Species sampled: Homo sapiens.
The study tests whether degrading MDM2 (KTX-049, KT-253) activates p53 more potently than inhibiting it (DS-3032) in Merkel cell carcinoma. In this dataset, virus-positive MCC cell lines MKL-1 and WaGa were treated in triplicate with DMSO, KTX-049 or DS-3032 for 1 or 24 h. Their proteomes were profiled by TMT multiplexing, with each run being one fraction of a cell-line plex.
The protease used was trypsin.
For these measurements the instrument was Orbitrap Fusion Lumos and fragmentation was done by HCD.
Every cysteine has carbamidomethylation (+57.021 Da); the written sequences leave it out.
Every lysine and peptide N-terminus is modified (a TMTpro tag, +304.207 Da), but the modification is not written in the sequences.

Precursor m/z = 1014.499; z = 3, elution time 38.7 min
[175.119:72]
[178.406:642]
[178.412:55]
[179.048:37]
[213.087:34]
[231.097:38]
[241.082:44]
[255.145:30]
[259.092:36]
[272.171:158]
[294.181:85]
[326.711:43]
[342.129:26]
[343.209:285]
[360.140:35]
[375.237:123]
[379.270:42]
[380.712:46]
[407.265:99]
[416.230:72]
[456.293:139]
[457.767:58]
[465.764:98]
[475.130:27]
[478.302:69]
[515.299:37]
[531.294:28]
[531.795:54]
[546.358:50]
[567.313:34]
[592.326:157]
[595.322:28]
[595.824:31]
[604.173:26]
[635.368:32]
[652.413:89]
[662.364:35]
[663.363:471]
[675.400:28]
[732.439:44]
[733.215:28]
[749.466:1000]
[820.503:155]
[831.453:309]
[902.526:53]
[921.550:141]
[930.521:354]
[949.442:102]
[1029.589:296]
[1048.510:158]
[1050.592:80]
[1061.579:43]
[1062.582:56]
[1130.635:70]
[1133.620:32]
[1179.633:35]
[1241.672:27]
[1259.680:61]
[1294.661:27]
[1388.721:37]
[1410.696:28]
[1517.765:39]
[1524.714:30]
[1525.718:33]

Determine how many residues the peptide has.
26 residues.

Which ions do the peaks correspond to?
y1 +R (175.119), y2 +P (272.171), y3 +A (343.209), y4 +I (456.293), y6 +PV (652.413), y6++ (326.711), y7 +P (749.466), y7++ (375.237), y8 +A (820.503), y9 +T (921.550), y10 +E (1050.592), y11 +E (1179.633), y12 +D (1294.661), y14 +DD (1524.714), b3 +GTE (592.326), b4 +A (663.363), b6 +PA (831.453), b7 +V (930.521), b8 +V (1029.589), b9 +T (1130.635), b10 +E (1259.680), b11 +E (1388.721), b12 +E (1517.765), y2-NH3 (255.145), y7-NH3 (732.439), b10-H2O (1241.672), a4 (635.368), a7 (902.526), internal-TE-H2O (213.087), internal-TE (231.097), internal-EE-H2O (241.082), internal-EE (259.092), internal-PPV (294.181), internal-TEE-H2O (342.129), internal-TEE (360.140), internal-PPVI (407.265), internal-EDDD (475.130), internal-PPVIA (478.302), y14 isotope (1525.718)

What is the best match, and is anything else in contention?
{"GTEAPAVVTEEEDDDEETAPPVIAPR": 0.99}

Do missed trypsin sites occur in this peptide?
Missed sites: 0.